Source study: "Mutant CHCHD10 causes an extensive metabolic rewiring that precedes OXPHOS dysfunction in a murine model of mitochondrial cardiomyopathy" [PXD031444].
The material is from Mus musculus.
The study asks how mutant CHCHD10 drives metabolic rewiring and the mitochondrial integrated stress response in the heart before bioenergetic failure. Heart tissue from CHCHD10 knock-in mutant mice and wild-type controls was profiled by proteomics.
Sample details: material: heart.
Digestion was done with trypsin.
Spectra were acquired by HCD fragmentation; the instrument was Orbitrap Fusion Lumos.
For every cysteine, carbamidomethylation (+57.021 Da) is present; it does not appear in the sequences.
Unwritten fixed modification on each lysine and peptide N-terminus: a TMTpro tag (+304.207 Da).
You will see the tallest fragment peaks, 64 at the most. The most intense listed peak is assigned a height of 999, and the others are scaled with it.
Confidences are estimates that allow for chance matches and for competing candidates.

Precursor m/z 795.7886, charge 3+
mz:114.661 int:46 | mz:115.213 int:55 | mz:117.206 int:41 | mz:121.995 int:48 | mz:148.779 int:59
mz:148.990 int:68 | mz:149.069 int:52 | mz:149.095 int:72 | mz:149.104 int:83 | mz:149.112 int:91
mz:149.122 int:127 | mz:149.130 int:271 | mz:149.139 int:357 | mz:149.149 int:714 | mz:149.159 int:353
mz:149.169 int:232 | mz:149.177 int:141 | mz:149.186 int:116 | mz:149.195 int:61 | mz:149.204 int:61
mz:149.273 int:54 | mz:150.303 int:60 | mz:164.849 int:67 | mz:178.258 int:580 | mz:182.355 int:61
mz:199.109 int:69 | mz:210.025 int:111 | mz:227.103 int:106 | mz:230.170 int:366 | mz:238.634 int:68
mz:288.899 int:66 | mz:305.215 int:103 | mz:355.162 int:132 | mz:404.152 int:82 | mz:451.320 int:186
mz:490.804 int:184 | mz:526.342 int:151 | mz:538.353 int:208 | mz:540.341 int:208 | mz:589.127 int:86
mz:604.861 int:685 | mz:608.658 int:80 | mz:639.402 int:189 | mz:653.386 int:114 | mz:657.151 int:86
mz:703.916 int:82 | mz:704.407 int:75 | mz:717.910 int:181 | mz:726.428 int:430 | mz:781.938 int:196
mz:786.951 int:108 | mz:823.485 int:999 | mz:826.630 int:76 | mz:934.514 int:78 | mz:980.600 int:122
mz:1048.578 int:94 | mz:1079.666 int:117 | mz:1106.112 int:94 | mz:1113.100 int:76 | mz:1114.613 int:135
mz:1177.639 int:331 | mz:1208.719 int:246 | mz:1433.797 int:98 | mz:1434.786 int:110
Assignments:
m/z 451.320: y1 +K
m/z 538.353: y2 +S
m/z 639.402: y3 +T
m/z 726.428: y4 +S
m/z 823.485: y5 +P
m/z 1177.639: y8 +PEQ
m/z 980.600: b3 +EKN
m/z 490.804: b3++
m/z 1079.666: b4 +V
m/z 540.341: b4++
m/z 1208.719: b5 +E
m/z 604.861: b5++
m/z 653.386: b6++ +P
m/z 717.910: b7++ +E
m/z 781.938: b8++ +Q
m/z 934.514: y6-NH3
m/z 199.109: int(EP-CO)
m/z 227.103: int(EP)
m/z 355.162: int(PEQ)
m/z 305.215: tag ion
Peptide candidates: {"EKNVEPEQPSTSK": "99%"}
Modifications: only the fixed ones
Molecular formula: C85[13C]21H176N20[15N]6O34
Theoretical neutral mass: 2384.3369 Da
Error: +3.0 ppm
Explained intensity: 45%
Backbone bonds with an ion: 10 of 12
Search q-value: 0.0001
Measured neutral mass: 2384.344 Da